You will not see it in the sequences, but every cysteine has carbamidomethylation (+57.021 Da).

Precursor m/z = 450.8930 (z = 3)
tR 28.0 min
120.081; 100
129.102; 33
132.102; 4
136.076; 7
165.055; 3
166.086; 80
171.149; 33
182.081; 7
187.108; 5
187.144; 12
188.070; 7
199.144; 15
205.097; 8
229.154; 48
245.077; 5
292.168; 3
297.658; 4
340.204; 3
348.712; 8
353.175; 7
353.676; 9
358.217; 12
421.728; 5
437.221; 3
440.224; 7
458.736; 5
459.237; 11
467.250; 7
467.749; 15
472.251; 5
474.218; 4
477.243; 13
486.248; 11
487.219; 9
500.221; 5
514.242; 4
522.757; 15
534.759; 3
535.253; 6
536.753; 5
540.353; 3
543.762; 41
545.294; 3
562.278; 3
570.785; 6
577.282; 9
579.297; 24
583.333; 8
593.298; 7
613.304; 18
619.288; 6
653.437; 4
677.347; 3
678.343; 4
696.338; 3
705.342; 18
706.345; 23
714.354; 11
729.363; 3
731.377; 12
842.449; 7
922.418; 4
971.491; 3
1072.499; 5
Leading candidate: INRNDTKEDVF
Probability: 99%
Molecular formula: C57H91N17O21
Monoisotopic mass: 1349.6575 Da
Mass error: -0.3 ppm
Share of listed intensity explained: 43%
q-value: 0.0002
Explained peaks: 120.081: imm. F, 166.086: y1, 245.077: int. ED, 421.728: b7²⁺, 474.218: int. DTKE, 477.243: b8-H2O²⁺, 486.248: b8²⁺, 500.221: int. NRND, 534.759: b9-H2O²⁺, 535.253: b9-NH3²⁺, 543.762: b9²⁺, 562.278: y9²⁺, 593.298: b10²⁺, 613.304: b5, 619.288: y10²⁺, 696.338: b6-H2O, 714.354: b6, 842.449: b7, 971.491: b8

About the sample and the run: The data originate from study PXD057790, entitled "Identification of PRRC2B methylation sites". Organism(s): Homo sapiens. Cleavage enzyme: chymotrypsin. Fragmentation: HCD; instrument: Q Exactive.